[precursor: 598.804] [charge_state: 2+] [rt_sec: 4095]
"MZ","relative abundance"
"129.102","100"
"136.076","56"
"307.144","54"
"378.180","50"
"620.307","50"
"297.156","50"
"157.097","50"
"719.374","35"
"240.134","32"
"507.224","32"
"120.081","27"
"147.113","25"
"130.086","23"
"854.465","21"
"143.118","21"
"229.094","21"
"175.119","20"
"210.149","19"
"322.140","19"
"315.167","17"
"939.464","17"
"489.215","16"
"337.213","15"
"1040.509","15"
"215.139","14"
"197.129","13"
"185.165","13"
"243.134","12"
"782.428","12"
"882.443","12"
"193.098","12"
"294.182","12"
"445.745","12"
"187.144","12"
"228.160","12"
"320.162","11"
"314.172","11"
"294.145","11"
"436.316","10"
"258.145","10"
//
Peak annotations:
y1 +K 147.113
y2 +C(cam) 307.144
y3 +A 378.180
y4 +E 507.224
y5 +L 620.307
y6 +V 719.374
y7 +Y 882.443
y8 +G 939.464
y9 +T 1040.509
b1 +(carb)-L 157.097
b2 +T 258.145
b3 +G 315.167
y1-NH3 130.086
y4-H2O 489.215
b2-H2O 240.134
b3-H2O 297.156
a1 129.102
int LE-CO 215.139
int LE 243.134
int LEA 314.172
int GYV 320.162
int TGY 322.140
imm(Y) 136.076
Hits:
1. (carb)-LTGYVLEAC(cam)K, 99%
Mods: carbamylation on the N-terminus and carbamidomethylation on C9; Formula: C52H85N13O17S; Calculated monoisotopic mass: 1195.5907 Da; Source protein: Titin (TTN, Q8WZ42); Protein positions: 30593-30602; Organism: Homo sapiens; Precursor neutral mass: 1195.593 Da; Residues whose order the peaks leave open: none

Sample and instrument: This sample is of Homo sapiens origin. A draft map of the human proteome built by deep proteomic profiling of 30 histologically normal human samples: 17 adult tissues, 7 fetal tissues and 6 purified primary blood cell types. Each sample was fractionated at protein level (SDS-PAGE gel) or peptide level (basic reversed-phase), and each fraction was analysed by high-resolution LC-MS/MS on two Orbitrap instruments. Experimental condition: clinical group: histologically normal; time: adult; material: heart; extract: basic reversed-phase peptide fractionation; method: basic reversed-phase fractionation, LTQ Orbitrap Elite; fraction: 24. Enzyme used for proteolysis: trypsin. MS/MS fragmentation: HCD.